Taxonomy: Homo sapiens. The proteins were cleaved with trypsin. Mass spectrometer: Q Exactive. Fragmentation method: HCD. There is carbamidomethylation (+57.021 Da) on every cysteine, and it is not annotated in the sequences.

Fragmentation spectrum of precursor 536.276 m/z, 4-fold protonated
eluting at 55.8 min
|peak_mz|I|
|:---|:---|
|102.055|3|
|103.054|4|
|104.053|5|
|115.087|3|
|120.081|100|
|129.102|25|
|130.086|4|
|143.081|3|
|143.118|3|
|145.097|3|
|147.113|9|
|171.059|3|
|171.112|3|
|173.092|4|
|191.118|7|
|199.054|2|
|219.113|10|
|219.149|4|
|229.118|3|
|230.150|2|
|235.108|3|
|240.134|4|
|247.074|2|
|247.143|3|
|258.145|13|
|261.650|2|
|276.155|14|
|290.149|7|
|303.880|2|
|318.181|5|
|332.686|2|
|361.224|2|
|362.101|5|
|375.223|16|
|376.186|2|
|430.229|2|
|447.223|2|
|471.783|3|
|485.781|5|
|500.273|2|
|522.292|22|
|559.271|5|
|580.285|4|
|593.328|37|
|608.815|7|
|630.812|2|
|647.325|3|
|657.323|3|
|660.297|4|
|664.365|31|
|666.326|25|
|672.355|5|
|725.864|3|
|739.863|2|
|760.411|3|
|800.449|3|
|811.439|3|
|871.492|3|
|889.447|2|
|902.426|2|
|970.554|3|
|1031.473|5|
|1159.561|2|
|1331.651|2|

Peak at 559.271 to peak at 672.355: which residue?
The residue mass of leucine or isoleucine (L/I) is 113.084, which matches the gap of 113.084.

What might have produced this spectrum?
  ATKEQ[Deamidated]LKAVMDDFAAFVEK, probability 0.99

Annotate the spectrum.
147.113 y1, 276.155 y2, 375.223 y3, 522.292 y4, 261.650 y4 2+, 593.328 y5, 664.365 y6, 332.686 y6 2+, 811.439 y7, 173.092 b2, 430.229 b4, 559.271 b5, 672.355 b6, 800.449 b7, 871.492 b8, 970.554 b9, 485.781 b9 2+, 608.815 b11 2+, 1331.651 b12, 666.326 b12 2+, 739.863 b13 2+, 129.102 y1-H2O, 130.086 y1-NH3, 258.145 y2-H2O, 145.097 a2, 115.087 int(AA-CO), 143.081 int(AA), 143.118 int(AV-CO), 171.112 int(AV), 191.118 int(FA-CO), 219.113 int(FA), 219.149 int(FV-CO), 229.118 int(VE), 230.150 int(TK), 247.074 int(MD), 247.143 int(FV), 290.149 int(FAA), 318.181 int(AFV), 362.101 int(MDD), 376.186 int(FVE), 447.223 int(AFVE), 500.273 int(KEQ[Deamidated]L), 102.055 immonium E, 104.053 immonium M, 120.081 immonium F

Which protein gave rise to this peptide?
Albumin (ALB, P02768), residues 563 to 581.

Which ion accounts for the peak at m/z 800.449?
The peak at m/z 800.449 is assigned to b7, which represents the first 7 residues (ATKEQLK), charge 1+.

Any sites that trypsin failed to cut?
2, after K3 and K7.

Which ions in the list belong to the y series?
y1, y2, y3, y4, y5, y6 and y7.